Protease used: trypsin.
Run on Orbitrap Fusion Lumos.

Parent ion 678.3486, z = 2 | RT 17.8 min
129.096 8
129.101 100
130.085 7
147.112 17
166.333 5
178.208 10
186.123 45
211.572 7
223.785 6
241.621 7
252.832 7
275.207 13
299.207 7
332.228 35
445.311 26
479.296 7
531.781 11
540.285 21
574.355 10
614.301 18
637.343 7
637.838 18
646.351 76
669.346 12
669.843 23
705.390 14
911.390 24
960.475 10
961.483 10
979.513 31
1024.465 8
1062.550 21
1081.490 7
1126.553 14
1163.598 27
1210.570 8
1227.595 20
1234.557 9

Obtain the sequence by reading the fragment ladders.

The precursor at m/z 678.3486, charge 2+, has a neutral mass of 1354.683 Da.

With water plus a proton (19.018) as the starting point, the y ladder from the C-terminus reads:
y1 147.112: +128.094 = K
y2 275.207: +128.095 = K
y3 332.228: +57.021 = G
y4 445.311: +113.083 = L/I
y5 574.355: +129.044 = E
y? 979.513: +405.158 = a gap, left open
y? 1126.553: +147.040 = M(+15.99)
y? 1227.595: +101.042 = T
What remains between the final y ion and the whole peptide (MH+)? 128.09 = K

Starting from a proton (1.007), the b series reads from the N-terminus:
b? 911.390: +910.383 = a gap, left open
b? 1024.465: +113.075 = L/I
b? 1081.490: +57.025 = G
The last b ion falls 256.19 short of MH+ minus water, which corresponds to maybe K + K

These singly charged ions give only part of the sequence: KTM(+15.99)<gap 405.158>ELGKK. L is written for L/I.

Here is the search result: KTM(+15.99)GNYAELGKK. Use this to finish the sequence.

GNYA accounts for the 405.158 gap (calc. 405.165).
Peptide mass: 1354.691 Da (calculated).

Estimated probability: 99%
Peak identities:
- 129.101: y1-H2O
- 130.085: y1-NH3
- 147.112: y1
- 275.207: y2
- 299.207: internal-LGK
- 332.228: y3
- 445.311: y4
- 574.355: y5
- 614.301: y11++
- 646.351: parent-CH4SO++
- 669.346: parent-H2O++
- 669.843: parent-NH3++
- 911.390: b8
- 960.475: b9-CH4SO
- 961.483: b9-CH4SO 13C
- 979.513: y9
- 1024.465: b9
- 1062.550: y10-CH4SO
- 1081.490: b10
- 1126.553: y10
- 1163.598: y11-CH4SO
- 1210.570: y11-NH3
- 1227.595: y11